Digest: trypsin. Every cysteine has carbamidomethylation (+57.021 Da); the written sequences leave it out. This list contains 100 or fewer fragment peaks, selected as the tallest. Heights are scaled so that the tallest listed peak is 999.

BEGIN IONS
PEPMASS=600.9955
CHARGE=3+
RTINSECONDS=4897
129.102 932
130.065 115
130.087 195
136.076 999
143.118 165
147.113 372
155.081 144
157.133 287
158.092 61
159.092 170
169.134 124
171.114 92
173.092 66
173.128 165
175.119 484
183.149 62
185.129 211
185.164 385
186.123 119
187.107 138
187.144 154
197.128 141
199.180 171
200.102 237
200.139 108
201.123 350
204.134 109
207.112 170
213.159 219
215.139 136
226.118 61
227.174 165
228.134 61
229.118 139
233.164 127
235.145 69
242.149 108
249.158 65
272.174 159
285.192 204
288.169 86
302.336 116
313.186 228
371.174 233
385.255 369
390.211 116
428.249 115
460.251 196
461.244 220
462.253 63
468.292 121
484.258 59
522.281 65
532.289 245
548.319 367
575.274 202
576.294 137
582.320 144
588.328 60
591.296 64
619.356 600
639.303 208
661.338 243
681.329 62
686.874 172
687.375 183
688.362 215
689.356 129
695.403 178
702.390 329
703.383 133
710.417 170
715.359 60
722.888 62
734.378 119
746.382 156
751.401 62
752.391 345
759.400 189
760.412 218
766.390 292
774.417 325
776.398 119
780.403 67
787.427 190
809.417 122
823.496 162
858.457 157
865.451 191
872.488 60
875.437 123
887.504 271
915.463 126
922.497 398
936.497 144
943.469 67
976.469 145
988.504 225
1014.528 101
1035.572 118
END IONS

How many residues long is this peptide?
Peptide length = 16 residues.

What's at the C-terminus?
Arginine (R)

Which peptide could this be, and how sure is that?
ITGHTELIGLM[Oxidation]AYPIR (0.99)

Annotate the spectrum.
136.076 -> imm Y, 619.356 -> y5, 175.119 -> y1, 922.497 -> b9, 385.255 -> y3, 548.319 -> y4, 752.391 -> b7, 702.390 -> y6-CH4SO, 766.390 -> y6, 688.362 -> y12-NH3²⁺, 639.303 -> b6, 187.144 -> a2, 936.497 -> y8, 197.128 -> b2-H2O, 215.139 -> b2, 734.378 -> b7-H2O, 158.092 -> y1-NH3

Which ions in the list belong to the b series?
b2, b6, b7 and b9.

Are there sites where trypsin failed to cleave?
None present.